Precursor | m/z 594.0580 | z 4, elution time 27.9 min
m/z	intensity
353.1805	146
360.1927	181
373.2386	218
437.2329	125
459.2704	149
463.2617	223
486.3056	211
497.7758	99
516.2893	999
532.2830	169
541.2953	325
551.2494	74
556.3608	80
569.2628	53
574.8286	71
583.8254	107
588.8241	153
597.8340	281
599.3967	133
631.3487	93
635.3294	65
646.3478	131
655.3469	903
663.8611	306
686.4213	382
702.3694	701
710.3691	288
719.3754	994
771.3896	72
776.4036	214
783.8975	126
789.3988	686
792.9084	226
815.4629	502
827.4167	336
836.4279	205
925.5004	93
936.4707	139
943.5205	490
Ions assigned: y5 516.29; b13^2 719.38; b12^2 655.35; y6 702.37; y7 789.40; b15-18^2 827.42; b10^2 541.30; b13-18^2 710.37; b11^2 597.83; b14^2 792.91; b15^2 836.43; b10-18^2 532.28; b11-18^2 588.82; y4 459.27; y8 936.47; b12-18^2 646.35; b14-18^2 783.90; b12^3 437.23; b9^2 497.78; b5 556.36; y7-18 771.39
Candidate peptides:
#1 RLTGKHETASIDQFSWGVANR (confident)
Modified residues: none | Formula: C103H161N33O32 | Calculated monoisotopic mass: 2372.1985 Da | Precursor error: +1.8 ppm | Explained intensity: 67% | Bonds covered: 10 of 20 | Precursor neutral mass: 2372.203 Da | Stretches of unproven order: R1-K5, H6-A9, V18-R21

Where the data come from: Origin (species): Arabidopsis thaliana. Experimental condition: material: rosette leaf, StrepTactin affinity eluate. Enzymatic digestion was performed using trypsin. The data come from Q Exactive.